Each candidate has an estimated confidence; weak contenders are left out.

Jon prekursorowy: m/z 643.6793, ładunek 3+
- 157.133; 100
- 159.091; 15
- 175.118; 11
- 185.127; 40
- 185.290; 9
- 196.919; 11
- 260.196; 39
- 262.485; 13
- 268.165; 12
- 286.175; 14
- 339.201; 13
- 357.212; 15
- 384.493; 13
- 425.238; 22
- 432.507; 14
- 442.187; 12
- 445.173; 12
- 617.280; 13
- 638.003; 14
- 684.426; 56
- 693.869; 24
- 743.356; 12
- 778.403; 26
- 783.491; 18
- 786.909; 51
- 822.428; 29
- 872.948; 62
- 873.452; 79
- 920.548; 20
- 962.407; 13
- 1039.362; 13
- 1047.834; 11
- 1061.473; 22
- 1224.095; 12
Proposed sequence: AITAWAEEHHVPLVDLK - confident, 99%
PTMs: none
Formula: C89H137N23O25
Calculated monoisotopic mass: 1928.0156 Da
Intensity explained: 74%
Backbone bonds with an ion: 8 of 16
Protein's organism: Mycolicibacterium smegmatis
Residues the ladder does not order: A1-I2, A6-H9, P12-D15, L16-K17
Assigned peaks:
* 157.133 = a2
* 159.091 = immonium W
* 185.127 = b2
* 260.196 = y2
* 268.165 = b3-H2O
* 286.175 = b3
* 339.201 = b4-H2O
* 357.212 = b4
* 425.238 = int(PLVD)
* 638.003 = p-NH3 3+
* 684.426 = y6
* 693.869 = y12 2+
* 783.491 = y7
* 786.909 = y13 2+
* 822.428 = y14 2+
* 872.948 = y15 2+
* 873.452 = y15 2+ 13C
* 920.548 = y8

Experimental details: The sample was taken from Mycolicibacterium smegmatis. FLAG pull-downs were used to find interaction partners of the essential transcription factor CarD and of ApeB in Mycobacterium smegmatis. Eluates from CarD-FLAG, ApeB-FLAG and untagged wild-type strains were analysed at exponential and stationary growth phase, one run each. The proteins were cleaved with trypsin. Acquisition: HCD on Orbitrap Fusion Lumos.